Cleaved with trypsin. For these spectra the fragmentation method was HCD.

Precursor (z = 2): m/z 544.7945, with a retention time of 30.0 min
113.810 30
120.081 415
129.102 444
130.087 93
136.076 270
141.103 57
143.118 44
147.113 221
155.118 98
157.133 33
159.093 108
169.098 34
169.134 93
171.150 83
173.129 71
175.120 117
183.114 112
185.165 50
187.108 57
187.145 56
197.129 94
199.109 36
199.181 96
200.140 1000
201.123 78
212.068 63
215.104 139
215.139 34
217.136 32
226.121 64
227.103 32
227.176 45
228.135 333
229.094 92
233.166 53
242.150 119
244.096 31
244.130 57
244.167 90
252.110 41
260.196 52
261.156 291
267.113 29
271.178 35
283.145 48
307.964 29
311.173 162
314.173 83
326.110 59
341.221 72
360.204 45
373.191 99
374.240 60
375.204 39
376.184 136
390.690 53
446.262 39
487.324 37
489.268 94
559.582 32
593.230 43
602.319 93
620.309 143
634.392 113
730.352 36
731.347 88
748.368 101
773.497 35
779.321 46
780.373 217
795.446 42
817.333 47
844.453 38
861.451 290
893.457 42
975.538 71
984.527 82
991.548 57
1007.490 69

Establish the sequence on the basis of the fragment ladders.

Since the precursor at m/z 544.7945 has charge 2+, its neutral mass is 1087.574 Da.

The y ions, taken from the C-terminus, build up from water plus a proton (19.018):
y1 147.113: +128.095 = K
y2 261.156: +114.043 = N
y3 376.184: +115.028 = D
y4 489.268: +113.084 = L/I
y5 620.309: +131.041 = M
y6 748.368: +128.059 = Q
y7 861.451: +113.083 = L/I
End of the y ladder to MH+: 227.13 = tentatively A + R, or L/I + N, or Q + V, order unknown

Reading from the N-terminal end, the b series starts at a proton (1.007):
b2 228.135: +227.128 = tentatively A + R, or L/I + N, or Q + V, order unknown
b3 341.221: +113.086 = L/I

What the steps support is [227.128 Da]LQMLDNK; they leave the rest open. L is written for L/I.

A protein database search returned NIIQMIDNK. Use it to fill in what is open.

- NI: calculated 227.127, observed 227.128
Its calculated mass is 1087.570 Da, and the precursor gives 1087.574.

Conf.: very high
Marked peaks: {"y1-H2O": 129.102, "y1-NH3": 130.087, "y1": 147.113, "a2": 200.140, "b2": 228.135, "y2-NH3": 244.130, "y2": 261.156, "b3": 341.221, "IQM internal": 373.191, "y3": 376.184, "y4": 489.268, "y5": 620.309, "y6-H2O": 730.352, "y6-NH3": 731.347, "y6": 748.368, "y7": 861.451}